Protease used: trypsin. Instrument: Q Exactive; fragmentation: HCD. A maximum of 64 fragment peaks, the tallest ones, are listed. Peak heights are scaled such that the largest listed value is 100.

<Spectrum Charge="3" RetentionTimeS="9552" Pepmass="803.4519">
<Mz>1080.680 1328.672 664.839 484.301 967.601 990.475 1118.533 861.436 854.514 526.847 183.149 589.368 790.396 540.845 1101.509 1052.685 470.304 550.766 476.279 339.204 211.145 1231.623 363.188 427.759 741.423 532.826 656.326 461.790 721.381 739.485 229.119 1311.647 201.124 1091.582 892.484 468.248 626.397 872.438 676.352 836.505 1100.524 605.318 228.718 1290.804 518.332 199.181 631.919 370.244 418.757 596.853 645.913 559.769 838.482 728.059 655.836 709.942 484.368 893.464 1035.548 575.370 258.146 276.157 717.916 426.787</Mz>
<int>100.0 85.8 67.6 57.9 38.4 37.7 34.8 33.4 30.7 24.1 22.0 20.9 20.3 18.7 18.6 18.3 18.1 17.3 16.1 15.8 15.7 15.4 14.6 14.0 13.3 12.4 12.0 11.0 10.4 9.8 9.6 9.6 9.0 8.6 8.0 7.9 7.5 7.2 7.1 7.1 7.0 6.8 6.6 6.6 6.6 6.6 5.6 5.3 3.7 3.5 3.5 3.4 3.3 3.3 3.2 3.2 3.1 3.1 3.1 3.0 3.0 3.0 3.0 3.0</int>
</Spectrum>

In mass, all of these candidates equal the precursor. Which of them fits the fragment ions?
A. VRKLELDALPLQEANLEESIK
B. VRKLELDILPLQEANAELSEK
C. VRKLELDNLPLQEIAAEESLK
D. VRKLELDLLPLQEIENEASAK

B
Matched b and y fragment ions: 7 for A, 27 for B, 8 for C and 21 for D.

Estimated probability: 0.99
Peaks accounted for: y(2) (276.16), y(3) (363.19), y(4) (476.28), y(5) (605.32), y(6) (676.35), y(7) (790.40), y(8) (861.44), y(9) (990.48), y(10) (1118.53), y(10)^2 (559.77), y(11) (1231.62), y(12) (1328.67), y(12)^2 (664.84), y(13)^2 (721.38), b(5) (626.40), b(6) (739.49), b(6)^2 (370.24), b(7) (854.51), b(7)^2 (427.76), b(8) (967.60), b(8)^2 (484.30), b(9) (1080.68), b(9)^2 (540.85), b(10)^2 (589.37), b(11) (1290.80), b(11)^2 (645.91), b(12)^2 (709.94), y(2)-18 (258.15), y(10)-18 (1100.52), y(10)-17 (1101.51), y(10)-18^2 (550.77), y(12)-17 (1311.65), y(12)-18^2 (655.84), y(12)-17^2 (656.33), b(7)-18 (836.51), b(7)-18^2 (418.76), a(9) (1052.69), internal LP-28 (183.15), internal LS (201.12), internal LP (211.15), internal LD (229.12), internal PLQ (339.20), internal PLQE (468.25)